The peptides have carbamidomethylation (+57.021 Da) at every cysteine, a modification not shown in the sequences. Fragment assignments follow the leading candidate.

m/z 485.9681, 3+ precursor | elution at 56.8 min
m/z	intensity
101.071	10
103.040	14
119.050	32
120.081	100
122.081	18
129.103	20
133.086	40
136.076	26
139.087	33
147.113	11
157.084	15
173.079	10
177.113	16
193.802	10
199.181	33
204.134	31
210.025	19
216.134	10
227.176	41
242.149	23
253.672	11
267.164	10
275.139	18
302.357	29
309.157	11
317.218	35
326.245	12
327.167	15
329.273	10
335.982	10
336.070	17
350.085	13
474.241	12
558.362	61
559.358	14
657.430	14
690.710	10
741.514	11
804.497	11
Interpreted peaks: 101.071 -> Imm-Q, 120.081 -> Imm-F, 129.103 -> y1-H2O, 147.113 -> y1, 199.181 -> a2, 204.134 -> y2, 227.176 -> b2, 242.149 -> int. GAI, 309.157 -> int. PTQ-H2O, 317.218 -> y3, 326.245 -> b3, 327.167 -> int. PTQ, 558.362 -> y6, 657.430 -> y7, 804.497 -> y8
Sequence: ILVPTQFVGAIIGK
Confidence: 50%
Not ruled out: LLVPTQFVGAIIGK (50%)

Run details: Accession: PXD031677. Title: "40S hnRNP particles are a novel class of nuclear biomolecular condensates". Sample: Homo sapiens. The proteins underwent trypsin digestion.